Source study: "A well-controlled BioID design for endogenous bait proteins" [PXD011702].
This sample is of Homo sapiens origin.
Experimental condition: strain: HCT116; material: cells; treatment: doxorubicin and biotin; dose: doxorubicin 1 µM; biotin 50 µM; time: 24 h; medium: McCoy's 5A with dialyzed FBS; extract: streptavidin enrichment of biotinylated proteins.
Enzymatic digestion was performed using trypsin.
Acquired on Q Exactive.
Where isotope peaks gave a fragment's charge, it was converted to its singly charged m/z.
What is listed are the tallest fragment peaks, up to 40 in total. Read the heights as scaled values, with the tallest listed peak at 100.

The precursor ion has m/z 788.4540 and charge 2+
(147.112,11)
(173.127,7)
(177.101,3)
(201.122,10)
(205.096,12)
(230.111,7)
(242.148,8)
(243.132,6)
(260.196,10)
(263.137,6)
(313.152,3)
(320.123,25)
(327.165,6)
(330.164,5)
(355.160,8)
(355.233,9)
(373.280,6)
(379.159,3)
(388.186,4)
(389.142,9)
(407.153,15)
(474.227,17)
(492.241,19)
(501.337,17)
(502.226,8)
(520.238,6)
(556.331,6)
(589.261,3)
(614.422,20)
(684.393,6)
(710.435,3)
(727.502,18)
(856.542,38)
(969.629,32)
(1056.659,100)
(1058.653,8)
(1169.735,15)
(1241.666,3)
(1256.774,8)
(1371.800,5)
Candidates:
* FGDSLSLEILQIIK: 99%
Theoretical neutral mass: 1574.8920 Da | Error: +0.9 ppm | Intensity explained: 85% | Bonds covered: 12 of 13 | Taxon: Homo sapiens | Precursor neutral mass: 1574.893 Da | Cleavage: one end was not made by the enzyme
Assigned peaks: y1+ = 147.112; int(SL-CO) = 173.127; a2+ = 177.101; int(SL) = 201.122; b2+ = 205.096; int(LQ) = 242.148; int(LE) = 243.132; y2+ = 260.196; b3+ = 320.123; int(SLE) = 330.164; int(ILQ) = 355.233; y3+ = 373.280; a4+ = 379.159; b4-H2O+ = 389.142; b4+ = 407.153; a5+ = 492.241; y4+ = 501.337; b5-H2O+ = 502.226; b5+ = 520.238; b6-H2O+ = 589.261; y5+ = 614.422; y6+ = 727.502; y7+ = 856.542; y8+ = 969.629; y9+ = 1056.659; y10+ = 1169.735; y11+ = 1256.774; y12+ = 1371.800